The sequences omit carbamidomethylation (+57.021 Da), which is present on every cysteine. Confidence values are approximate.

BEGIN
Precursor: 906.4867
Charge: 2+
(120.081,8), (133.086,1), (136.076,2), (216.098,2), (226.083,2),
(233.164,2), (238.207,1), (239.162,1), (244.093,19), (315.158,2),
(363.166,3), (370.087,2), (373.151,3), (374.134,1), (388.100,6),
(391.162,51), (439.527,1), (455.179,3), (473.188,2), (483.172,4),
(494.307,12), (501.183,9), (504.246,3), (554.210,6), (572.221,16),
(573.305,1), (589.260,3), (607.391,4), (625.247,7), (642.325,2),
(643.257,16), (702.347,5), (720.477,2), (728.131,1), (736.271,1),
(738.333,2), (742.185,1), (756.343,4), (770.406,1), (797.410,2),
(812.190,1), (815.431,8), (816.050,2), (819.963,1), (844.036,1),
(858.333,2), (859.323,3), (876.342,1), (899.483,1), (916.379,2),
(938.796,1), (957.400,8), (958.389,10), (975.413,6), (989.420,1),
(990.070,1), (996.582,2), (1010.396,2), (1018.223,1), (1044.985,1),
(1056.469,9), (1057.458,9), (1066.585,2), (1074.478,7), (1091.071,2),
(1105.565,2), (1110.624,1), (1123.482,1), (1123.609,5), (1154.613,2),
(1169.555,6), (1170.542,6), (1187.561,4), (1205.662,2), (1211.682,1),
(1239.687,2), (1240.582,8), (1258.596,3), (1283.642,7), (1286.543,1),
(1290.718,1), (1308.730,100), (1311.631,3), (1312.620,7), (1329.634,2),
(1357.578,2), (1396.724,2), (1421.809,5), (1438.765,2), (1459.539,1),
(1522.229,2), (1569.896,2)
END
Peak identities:
ion	m/z
y11	1308.730
b3	391.162
b2	244.093
y4	494.307
immonium F	120.081
b6	702.347
y12	1421.809
y5	607.391
b4	504.246
a3	363.166
b3-H2O	373.151
int(PTNFE)	589.260
a2	216.098
y6	720.477
b2-H2O	226.083
y8	996.582
y11-H2O	1290.718
y10	1211.682
y9	1110.624
b3-NH3	374.134
Interpretation: NEFIPTNFEILPLEK(+8)
Est. probability: 0.99
Calculated monoisotopic mass: 1810.9597 Da
Intensity explained: 48%
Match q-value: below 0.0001
Organism: Homo sapiens
Neutral mass: 1810.959 Da

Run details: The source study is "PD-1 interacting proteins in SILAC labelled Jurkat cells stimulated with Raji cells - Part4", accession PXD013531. Source species: Homo sapiens. Recorded for this sample: strain: Jurkat T cells with heavy-labelled Raji B cells; material: PD-1-OST affinity-purified complexes from cell lysate; extract: Strep-Tactin affinity purification. Proteins were proteolysed with trypsin. The experiment used Orbitrap Fusion Lumos as its mass spectrometer. Where isotope peaks gave a fragment's charge, it was converted to its singly charged m/z.